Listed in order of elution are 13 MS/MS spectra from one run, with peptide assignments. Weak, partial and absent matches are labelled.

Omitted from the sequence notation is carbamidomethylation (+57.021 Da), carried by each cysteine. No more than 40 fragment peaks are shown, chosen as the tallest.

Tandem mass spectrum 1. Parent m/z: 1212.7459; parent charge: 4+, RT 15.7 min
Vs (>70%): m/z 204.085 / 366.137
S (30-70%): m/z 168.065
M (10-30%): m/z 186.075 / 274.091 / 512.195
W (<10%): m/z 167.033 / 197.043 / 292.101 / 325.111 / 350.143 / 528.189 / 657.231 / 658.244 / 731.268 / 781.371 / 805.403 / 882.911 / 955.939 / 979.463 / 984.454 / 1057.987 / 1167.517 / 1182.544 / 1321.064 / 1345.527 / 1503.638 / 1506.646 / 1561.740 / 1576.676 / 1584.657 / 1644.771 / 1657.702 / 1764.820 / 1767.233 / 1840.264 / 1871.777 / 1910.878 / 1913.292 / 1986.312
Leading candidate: no reliable match

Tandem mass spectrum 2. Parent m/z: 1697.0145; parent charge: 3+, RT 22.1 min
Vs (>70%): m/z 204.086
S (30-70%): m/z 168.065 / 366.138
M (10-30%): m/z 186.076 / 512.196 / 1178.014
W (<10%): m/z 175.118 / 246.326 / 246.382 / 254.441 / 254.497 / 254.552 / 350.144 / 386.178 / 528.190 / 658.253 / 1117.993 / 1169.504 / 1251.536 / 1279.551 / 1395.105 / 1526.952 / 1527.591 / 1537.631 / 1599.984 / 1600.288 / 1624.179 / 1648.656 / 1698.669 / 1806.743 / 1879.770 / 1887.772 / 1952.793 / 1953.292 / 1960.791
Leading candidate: not identified

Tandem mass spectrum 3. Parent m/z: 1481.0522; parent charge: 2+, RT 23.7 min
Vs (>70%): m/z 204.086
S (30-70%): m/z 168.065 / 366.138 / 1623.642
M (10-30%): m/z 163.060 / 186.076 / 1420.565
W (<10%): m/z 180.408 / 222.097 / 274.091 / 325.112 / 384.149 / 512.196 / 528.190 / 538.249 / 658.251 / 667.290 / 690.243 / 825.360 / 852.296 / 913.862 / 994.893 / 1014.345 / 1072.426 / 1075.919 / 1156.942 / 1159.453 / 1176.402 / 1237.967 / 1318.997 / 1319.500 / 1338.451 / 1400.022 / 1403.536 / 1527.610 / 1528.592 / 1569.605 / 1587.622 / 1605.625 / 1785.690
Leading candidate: NFSSCSAEDFEK plus an N-glycan near 1541 Da; its composition is open
How sure: 0.90
Fragment assignments: 168.07 = HexNAc-2H2O, 186.08 = HexNAc-H2O, 204.09 = HexNAc, 366.14 = HexHexNAc, 528.19 = Hex2HexNAc, 538.25 = y4, 667.29 = y5, 825.36 = y7, 913.86 = Y2^2+, 994.89 = Y3^2+, 1072.43 = y9, 1075.92 = Y4^2+, 1156.94 = Y5^2+, 1159.45 = y10, 1420.57 = Y0, 1623.64 = Y1

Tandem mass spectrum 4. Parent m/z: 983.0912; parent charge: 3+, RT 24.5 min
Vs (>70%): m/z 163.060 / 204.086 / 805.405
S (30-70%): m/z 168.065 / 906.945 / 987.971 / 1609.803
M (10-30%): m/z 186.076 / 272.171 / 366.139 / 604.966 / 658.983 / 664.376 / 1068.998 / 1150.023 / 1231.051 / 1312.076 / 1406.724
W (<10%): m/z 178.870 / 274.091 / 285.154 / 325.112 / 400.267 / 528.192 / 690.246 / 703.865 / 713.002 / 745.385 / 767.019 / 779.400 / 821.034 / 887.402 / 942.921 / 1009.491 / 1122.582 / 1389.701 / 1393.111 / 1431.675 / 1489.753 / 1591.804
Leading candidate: GLN[Glycan:HexNAc2Hex7]LTEDTYKPR
How sure: 0.90
Order not fixed by the main ion series: G1-N3, T5-E6, T8-Y9, P11-R12
Fragment assignments: 168.07 = HexNAc-2H2O, 186.08 = HexNAc-H2O, 204.09 = HexNAc, 272.17 = y2, 285.15 = b3, 366.14 = HexHexNAc, 400.27 = y3, 528.19 = Hex2HexNAc, 604.97 = Y2^3+, 658.98 = Y3^3+, 664.38 = y5, 703.87 = Y0^2+, 713.00 = Y4^3+, 767.02 = Y5^3+, 779.40 = y6, 805.41 = Y1^2+, 906.95 = Y2^2+, 987.97 = Y3^2+, 1009.49 = y8, 1069.00 = Y4^2+, 1122.58 = y9, 1150.02 = Y5^2+, 1406.72 = Y0, 1609.80 = Y1

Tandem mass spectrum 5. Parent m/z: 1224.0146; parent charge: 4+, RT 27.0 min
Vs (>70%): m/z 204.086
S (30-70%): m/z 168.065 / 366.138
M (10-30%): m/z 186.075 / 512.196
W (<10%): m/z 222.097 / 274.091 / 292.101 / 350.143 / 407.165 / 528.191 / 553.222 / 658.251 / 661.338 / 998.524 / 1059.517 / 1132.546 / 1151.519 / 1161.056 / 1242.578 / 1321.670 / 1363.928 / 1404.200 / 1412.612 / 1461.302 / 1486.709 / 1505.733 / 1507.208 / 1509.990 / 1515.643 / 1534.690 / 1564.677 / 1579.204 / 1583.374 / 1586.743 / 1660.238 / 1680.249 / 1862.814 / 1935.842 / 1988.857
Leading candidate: no reliable match

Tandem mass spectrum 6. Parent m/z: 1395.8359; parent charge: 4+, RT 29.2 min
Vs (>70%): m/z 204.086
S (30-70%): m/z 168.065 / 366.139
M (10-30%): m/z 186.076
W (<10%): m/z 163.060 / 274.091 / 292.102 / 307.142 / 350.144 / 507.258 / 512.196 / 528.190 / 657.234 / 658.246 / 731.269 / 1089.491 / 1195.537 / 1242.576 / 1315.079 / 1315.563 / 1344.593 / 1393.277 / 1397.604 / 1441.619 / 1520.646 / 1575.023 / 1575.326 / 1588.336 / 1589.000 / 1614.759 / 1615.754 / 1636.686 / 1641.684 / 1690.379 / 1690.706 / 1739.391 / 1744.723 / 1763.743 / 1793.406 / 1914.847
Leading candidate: unknown

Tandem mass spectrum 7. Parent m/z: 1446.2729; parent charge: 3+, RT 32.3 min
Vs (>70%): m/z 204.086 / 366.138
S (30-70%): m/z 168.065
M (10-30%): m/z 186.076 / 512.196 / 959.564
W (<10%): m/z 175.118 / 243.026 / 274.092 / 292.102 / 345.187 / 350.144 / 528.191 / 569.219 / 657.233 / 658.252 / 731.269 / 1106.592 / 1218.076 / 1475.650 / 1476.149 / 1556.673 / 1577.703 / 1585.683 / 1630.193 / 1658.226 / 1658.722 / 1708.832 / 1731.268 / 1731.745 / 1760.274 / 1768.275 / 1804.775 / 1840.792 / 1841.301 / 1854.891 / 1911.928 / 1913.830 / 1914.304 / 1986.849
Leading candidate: no reliable match

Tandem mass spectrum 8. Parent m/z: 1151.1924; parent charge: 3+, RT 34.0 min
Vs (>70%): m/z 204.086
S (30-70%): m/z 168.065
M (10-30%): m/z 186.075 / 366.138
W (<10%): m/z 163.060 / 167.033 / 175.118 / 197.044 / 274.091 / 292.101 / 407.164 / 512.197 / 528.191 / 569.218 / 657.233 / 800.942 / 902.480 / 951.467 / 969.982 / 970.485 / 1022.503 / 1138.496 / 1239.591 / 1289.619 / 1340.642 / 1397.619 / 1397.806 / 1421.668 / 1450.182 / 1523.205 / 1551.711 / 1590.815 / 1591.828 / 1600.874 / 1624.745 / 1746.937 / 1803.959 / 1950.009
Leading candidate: unknown

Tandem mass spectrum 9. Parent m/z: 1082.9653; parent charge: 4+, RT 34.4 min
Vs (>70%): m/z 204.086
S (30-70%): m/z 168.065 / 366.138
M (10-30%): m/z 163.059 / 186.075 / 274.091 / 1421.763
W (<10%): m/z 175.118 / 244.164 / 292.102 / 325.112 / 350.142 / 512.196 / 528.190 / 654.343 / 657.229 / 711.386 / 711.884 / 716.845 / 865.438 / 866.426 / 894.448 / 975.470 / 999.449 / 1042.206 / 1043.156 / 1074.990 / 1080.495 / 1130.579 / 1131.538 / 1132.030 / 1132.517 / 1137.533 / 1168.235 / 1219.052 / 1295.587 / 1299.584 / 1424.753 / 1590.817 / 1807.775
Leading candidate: unknown

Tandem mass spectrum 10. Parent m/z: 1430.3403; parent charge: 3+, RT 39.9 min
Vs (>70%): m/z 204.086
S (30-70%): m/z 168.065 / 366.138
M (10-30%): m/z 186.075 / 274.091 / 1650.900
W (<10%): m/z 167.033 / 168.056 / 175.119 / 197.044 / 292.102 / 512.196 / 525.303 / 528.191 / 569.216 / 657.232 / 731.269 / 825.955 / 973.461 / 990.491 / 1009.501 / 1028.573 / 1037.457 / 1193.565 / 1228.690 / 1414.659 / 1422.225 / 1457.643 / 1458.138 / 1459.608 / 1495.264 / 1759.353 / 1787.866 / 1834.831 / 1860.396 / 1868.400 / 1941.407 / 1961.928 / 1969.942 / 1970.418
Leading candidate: not identified

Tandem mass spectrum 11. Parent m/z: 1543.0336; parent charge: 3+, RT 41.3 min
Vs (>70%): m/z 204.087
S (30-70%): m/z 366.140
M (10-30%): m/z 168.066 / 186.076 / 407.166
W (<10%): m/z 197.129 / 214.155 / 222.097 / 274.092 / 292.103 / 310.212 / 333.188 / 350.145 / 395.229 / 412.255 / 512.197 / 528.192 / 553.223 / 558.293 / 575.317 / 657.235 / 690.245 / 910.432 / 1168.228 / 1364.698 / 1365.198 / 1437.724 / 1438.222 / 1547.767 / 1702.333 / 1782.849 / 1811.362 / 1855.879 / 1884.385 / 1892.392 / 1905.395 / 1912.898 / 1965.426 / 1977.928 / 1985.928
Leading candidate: no reliable match

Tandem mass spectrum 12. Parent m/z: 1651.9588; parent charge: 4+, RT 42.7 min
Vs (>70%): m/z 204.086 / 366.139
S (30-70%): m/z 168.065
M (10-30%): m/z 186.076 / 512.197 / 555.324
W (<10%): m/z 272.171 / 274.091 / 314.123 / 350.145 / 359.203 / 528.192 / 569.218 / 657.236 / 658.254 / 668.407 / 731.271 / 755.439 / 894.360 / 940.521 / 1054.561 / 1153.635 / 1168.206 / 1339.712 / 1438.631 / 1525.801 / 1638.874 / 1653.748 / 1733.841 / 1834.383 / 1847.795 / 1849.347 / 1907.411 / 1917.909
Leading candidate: DAVAFTCEPEVQNTTYLWWVNGQSLPVSPR, glycosylated (about 3139 Da of glycan, composition uncertain), taking the precursor as the M+1 isotope peak
How sure: 0.90
Fragment assignments: 168.07 = HexNAc-2H2O, 186.08 = HexNAc-H2O, 204.09 = HexNAc, 272.17 = y2, 274.09 = NeuAc-H2O, 359.20 = y3, 366.14 = HexHexNAc, 512.20 = HexHexNAcFuc, 528.19 = Hex2HexNAc, 555.32 = y5, 657.24 = HexHexNAcNeuAc, 668.41 = y6, 755.44 = y7, 894.36 = b8, 940.52 = y9, 1054.56 = y10, 1153.64 = y11, 1339.71 = y12, 1525.80 = y13, 1638.87 = y14, 1834.38 = Y1^2+, 1907.41 = Y1+Fuc^2+

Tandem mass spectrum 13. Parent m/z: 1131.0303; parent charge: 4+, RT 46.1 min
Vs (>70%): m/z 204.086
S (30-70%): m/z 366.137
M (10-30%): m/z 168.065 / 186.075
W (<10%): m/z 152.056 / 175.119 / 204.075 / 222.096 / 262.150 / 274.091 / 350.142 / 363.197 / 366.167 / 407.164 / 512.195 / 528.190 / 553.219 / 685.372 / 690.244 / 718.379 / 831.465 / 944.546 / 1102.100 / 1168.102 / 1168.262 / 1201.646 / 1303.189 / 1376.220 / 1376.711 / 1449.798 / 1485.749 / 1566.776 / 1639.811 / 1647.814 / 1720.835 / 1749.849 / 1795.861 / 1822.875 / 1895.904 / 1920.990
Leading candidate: LSLLEEPGNGTFTVILNQLTSR, glycosylated (about 2118 Da of glycan, composition uncertain), taking the precursor as the M+1 isotope peak
How sure: 0.90
Fragment assignments: 168.07 = HexNAc-2H2O, 175.12 = y1, 186.08 = HexNAc-H2O, 204.09 = HexNAc, 262.15 = y2, 363.20 = y3, 366.14 = HexHexNAc, 512.20 = HexHexNAcFuc, 528.19 = Hex2HexNAc, 685.37 = b6, 718.38 = y6, 831.47 = y7, 944.55 = y8, 1201.65 = Y0^2+, 1303.19 = Y1^2+, 1376.22 = Y1+Fuc^2+, 1376.71 = Y1+Fuc^2+ isotope, 1449.80 = y13, 1485.75 = Y3^2+, 1566.78 = Y4^2+, 1647.81 = Y5^2+

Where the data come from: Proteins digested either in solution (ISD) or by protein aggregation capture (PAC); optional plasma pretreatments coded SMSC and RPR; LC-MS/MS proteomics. Cleaved with trypsin. Fragmentation = HCD.